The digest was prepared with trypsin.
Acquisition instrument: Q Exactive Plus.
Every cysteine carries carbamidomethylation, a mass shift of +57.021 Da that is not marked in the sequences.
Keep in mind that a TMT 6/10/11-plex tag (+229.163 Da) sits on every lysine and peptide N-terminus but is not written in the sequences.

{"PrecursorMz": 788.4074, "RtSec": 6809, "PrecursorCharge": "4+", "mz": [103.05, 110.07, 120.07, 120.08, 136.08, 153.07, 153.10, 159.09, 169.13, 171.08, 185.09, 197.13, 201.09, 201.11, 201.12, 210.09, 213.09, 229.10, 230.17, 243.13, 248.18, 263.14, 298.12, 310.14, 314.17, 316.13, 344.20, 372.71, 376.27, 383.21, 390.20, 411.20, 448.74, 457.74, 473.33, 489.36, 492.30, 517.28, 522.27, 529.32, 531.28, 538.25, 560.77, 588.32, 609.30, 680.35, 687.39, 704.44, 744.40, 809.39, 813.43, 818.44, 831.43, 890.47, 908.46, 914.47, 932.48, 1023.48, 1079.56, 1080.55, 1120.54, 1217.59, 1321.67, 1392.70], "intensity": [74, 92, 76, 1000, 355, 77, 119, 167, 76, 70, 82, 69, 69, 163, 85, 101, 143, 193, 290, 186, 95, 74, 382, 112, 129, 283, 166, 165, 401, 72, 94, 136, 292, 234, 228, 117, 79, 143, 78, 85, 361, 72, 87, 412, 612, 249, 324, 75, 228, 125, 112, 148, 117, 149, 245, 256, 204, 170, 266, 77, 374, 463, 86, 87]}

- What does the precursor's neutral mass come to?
  Using (m/z − 1.00728) × 4, the mass is 3149.600 Da.

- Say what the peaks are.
  263.14 y(2) +PF | 680.35 y(5) +FNR | 809.39 y(6) +E | 908.46 y(7) +V | 1023.48 y(8) +D | 1120.54 y(9) +P | 560.77 y(9)^2 | 1217.59 y(10) +P | 609.30 y(10)^2 | 517.28 b(3) +GTE | 588.32 b(4) +A | 687.39 b(5) +V | 744.40 b(6) +G | 831.43 b(7) +S | 932.48 b(8) +T | 1079.56 b(9) +F | 1321.67 b(11) +LE | 1392.70 b(12) +A | 813.43 b(7)-H2O | 914.47 b(8)-H2O | 185.09 int(PD-CO) | 201.09 int(EA) | 201.11 int(PM-CO) | 201.12 int(SL) | 213.09 int(PD) | 229.10 int(PM) | 243.13 int(LE) | 298.12 int(PMS-H2O) | 310.14 int(PPD) | 314.17 int(LEA) | 316.13 int(PMS) | 390.20 int(FLE) | 538.25 int(PPDVE) | 120.08 immonium F | 230.17 whole tag

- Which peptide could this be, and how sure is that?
  GTEAVGSTFLEAIPMSLPPDVEFNRPF
Est. probability: 0.99
Also possible: nothing close

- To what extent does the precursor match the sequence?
  Theoretical m/z = 788.4059, thus error = +1.9 ppm.

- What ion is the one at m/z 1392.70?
  m/z 1392.70 = b(12); the first 12 residues (GTEAVGSTFLEA), charge 1+.